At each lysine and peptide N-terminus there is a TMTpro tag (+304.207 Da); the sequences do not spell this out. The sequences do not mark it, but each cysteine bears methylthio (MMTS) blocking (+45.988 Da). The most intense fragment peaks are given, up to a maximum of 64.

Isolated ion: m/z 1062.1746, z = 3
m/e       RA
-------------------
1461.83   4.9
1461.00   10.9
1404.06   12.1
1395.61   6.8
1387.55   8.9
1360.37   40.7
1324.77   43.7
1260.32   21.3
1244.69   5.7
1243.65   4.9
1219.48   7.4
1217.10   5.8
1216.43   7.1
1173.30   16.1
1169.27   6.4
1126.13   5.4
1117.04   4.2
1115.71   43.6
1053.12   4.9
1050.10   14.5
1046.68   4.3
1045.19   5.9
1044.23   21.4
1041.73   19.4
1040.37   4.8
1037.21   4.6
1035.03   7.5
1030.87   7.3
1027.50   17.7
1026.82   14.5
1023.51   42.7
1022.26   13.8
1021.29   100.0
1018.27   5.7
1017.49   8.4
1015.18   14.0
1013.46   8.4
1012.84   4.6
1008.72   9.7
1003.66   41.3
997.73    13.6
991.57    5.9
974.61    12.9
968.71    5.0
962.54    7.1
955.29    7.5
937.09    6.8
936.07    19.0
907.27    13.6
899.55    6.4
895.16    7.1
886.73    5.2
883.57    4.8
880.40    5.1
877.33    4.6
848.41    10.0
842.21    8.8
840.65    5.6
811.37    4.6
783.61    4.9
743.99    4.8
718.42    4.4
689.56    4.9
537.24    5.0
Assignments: 537.24 (y6), 955.29 (y10), 1387.55 (y11 +K), 743.99 (y12++ +V), 1169.27 (y20++), 848.41 (b5), 1395.61 (b10), 899.55 (b14++), 1115.71 (b15++ +K), 1173.30 (b16++ +D), 1260.32 (b18++ +SS), 1324.77 (b19++ +E), 1360.37 (b20++ +A), 1404.06 (b21++ +S), 1461.00 (b22++ +D)
Possible identities: {"DLSEVSETTESTDVKDSSEASDSAS": "99%"}
Modifications: only the fixed ones; Precursor mass error: +3.0 ppm; Matched intensity: 30%; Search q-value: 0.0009; From protein: N-alpha-acetyltransferase 10 (NAA10, P41227); Position in protein: 211-235; Protein's organism: Homo sapiens; Neutral mass: 3183.502 Da; Order taken from the database: D1-V5, S6-E10, S11-D13, S23-S25

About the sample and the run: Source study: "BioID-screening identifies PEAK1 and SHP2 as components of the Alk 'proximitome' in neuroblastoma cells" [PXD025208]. The sample under study is from Homo sapiens. Conditions of this sample: strain: neuroblastoma cell line expressing inducible ALK-BirA*; material: cells; extract: streptavidin pull-down of biotinylated proteins. Digestion was done with trypsin. Instrument: Orbitrap Fusion Lumos, CID. Fragment tolerance: 0.5 m/z.